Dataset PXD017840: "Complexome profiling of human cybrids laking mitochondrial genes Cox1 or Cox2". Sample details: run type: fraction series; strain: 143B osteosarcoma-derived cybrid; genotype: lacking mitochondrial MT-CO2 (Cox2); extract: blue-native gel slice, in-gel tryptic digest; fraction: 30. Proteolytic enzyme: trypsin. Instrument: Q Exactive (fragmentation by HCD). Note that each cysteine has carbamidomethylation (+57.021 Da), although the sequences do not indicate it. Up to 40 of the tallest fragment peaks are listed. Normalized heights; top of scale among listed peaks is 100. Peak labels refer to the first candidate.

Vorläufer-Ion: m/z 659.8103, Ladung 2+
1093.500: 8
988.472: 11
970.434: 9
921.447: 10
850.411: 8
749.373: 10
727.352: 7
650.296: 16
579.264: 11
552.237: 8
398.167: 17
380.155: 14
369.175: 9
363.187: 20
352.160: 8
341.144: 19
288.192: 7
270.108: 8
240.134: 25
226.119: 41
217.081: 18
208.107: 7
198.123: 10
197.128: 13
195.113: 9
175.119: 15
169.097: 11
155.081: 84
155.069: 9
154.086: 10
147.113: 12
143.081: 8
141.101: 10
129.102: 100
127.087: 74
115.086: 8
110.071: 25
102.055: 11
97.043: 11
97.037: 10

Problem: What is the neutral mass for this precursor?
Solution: The neutral mass is 1317.606 Da, from (m/z − 1.00728) × 2.

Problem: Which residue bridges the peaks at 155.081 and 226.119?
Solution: Observed 71.038, residue mass 71.037, matched to alanine (A).

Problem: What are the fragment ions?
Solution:
mz,ion
363.187,y3
579.264,y5
650.296,y6
749.373,y7
850.411,y8
921.447,y9
1093.500,y11
155.081,b2
226.119,b3
398.167,b5
217.081,y2-H2O
208.107,b3-H2O
380.155,b5-H2O
552.237,b7-H2O
127.087,a2
198.123,a3
141.101,int PA-CO
169.097,int PA
341.144,int PAGD
102.055,immonium E

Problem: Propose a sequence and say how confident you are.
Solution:
1) GPAGDATVASEKES - 0.99